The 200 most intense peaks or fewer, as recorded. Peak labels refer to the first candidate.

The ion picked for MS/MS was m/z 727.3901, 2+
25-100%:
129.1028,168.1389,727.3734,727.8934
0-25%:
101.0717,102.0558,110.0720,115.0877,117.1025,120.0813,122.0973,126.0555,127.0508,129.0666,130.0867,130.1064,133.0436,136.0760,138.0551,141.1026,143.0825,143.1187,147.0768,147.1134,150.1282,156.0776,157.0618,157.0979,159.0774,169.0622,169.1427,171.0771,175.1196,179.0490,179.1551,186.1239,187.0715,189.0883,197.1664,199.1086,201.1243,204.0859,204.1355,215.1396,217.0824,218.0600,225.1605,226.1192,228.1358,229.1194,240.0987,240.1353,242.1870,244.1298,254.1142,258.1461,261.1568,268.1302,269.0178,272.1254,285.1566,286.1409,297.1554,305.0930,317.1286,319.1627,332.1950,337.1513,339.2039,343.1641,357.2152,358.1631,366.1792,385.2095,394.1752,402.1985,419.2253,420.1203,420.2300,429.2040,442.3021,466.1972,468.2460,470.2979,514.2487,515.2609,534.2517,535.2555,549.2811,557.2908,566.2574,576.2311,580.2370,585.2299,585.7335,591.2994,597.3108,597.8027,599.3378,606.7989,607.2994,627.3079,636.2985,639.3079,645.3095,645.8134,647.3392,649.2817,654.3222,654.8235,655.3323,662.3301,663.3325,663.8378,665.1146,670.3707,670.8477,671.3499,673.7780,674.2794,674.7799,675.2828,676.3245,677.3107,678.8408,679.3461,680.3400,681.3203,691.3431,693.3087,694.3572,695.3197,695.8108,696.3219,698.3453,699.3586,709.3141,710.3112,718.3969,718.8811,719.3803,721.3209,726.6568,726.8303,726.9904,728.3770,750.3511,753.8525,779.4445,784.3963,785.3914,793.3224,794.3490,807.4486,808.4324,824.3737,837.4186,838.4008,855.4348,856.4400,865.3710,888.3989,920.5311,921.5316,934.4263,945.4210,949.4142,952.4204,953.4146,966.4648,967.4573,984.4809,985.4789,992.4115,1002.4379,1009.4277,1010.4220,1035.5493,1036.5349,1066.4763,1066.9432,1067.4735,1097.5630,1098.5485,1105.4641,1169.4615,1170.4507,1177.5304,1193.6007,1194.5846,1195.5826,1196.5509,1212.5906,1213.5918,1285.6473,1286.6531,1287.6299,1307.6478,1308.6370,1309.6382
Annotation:
  147.1134 y1 +K
  261.1568 y2 +N
  332.1950 y3 +A
  419.2253 y4 +S
  534.2517 y5 +D
  647.3392 y6 +I
  784.3963 y7 +H
  855.4348 y8 +A
  984.4809 y9 +E
  1097.5630 y10 +L
  549.2811 y10++
  1212.5906 y11 +D
  606.7989 y11++
  670.8477 y12++ +K
  242.1870 b2 +LK
  357.2152 b3 +D
  470.2979 b4 +L
  599.3378 b5 +E
  670.3707 b6 +A
  807.4486 b7 +H
  920.5311 b8 +I
  1035.5493 b9 +D
  597.3108 b11++ +SA
  1307.6478 b12 +N
  129.1028 y1-H2O
  130.0867 y1-NH3
  244.1298 y2-NH3
  402.1985 y4-NH3
  837.4186 y8-H2O
  838.4008 y8-NH3
  966.4648 y9-H2O
  967.4573 y9-NH3
  1194.5846 y11-H2O
  597.8027 y11-H2O++
  662.3301 y12-NH3++
  225.1605 b2-NH3
  339.2039 b3-H2O
  442.3021 a4
  779.4445 a7
  718.8811 precursor-NH3++
  358.1631 internal-DLE
  366.1792 internal-HID
  102.0558 Imm-E
  110.0720 Imm-H
  130.1064 y1-H2O isotope
  420.2300 y4 isotope
  535.2555 y5 isotope
  607.2994 y11++ isotope
  671.3499 y12++ isotope
  719.3803 precursor-NH3++ isotope
  856.4400 y8 isotope
  921.5316 b8 isotope
  985.4789 y9 isotope
  1195.5826 y11-H2O isotope
  1213.5918 y11 isotope
First choice: LKDLEAHIDSANK (0.99)
Modifications: none | Molecular formula: C62H104N18O22 | Share of listed intensity explained: 39% | Bonds covered: 12 of 12 | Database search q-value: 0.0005 | Precursor neutral mass: 1452.766 Da | Termini: one end was not made by the enzyme

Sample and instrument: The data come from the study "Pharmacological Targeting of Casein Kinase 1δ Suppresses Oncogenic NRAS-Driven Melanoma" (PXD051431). The sample was sourced from Homo sapiens. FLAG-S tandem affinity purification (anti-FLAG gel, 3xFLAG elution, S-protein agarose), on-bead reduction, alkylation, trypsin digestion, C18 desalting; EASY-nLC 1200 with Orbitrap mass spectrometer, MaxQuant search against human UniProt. Proteins were subjected to digestion with trypsin. Instrument: Q Exactive (fragmentation by HCD).